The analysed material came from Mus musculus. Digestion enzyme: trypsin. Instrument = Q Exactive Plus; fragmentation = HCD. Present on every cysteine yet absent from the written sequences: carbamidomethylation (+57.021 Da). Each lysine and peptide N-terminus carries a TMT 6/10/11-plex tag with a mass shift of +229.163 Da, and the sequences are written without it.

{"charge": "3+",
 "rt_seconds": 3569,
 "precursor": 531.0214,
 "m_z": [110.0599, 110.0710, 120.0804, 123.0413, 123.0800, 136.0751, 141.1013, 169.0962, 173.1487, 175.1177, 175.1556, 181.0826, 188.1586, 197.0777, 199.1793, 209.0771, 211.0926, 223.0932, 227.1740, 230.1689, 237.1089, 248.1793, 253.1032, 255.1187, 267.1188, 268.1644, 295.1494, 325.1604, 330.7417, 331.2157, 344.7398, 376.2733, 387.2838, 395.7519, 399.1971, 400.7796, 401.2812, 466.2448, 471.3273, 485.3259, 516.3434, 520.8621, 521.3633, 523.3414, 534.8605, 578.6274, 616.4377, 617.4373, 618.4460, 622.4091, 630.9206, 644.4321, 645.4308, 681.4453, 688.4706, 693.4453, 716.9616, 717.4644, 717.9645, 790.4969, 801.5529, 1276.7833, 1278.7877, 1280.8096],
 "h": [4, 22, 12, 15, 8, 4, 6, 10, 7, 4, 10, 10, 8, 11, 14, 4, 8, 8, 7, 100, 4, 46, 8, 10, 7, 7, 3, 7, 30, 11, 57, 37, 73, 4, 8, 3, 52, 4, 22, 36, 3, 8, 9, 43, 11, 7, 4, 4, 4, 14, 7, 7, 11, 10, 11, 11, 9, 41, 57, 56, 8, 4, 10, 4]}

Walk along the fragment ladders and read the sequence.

The 3+ precursor at m/z 531.0214 corresponds to a neutral mass of 1590.042 Da.

y-ion ladder, read starting at the C-terminus, from H2O plus a proton (19.018):
y1 376.2733: +357.2555 = K(+229.16)
y2 523.3414: +147.0681 = F
y3 622.4091: +99.0677 = V
y4 693.4453: +71.0362 = A
y5 790.4969: +97.0516 = P
Beyond the last y ion, up to the whole peptide (MH+): 800.55 = residues left unassigned

b ions: N-terminus first, starting mass one proton (1.007):
b1 331.2157: +330.2084 = T with the terminal +229.16
b2 688.4706: +357.2549 = K(+229.16)
b3 801.5529: +113.0823 = L/I

TKIPAVFK is the matched peptide, and its calculated mass is 1590.048 Da. The mass differences alone cannot distinguish L from I.

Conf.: 0.99
Peak labels: 376.2733 [y1+], 523.3414 [y2+], 622.4091 [y3+], 693.4453 [y4+], 790.4969 [y5+], 395.7519 [y5++], 630.9206 [y7++], 331.2157 [b1+], 688.4706 [b2+], 344.7398 [b2++], 801.5529 [b3+], 401.2812 [b3++], 485.3259 [b5++], 534.8605 [b6++], 268.1644 [PAV internal], 120.0804 [F immonium], 230.1689 [cleaved tag]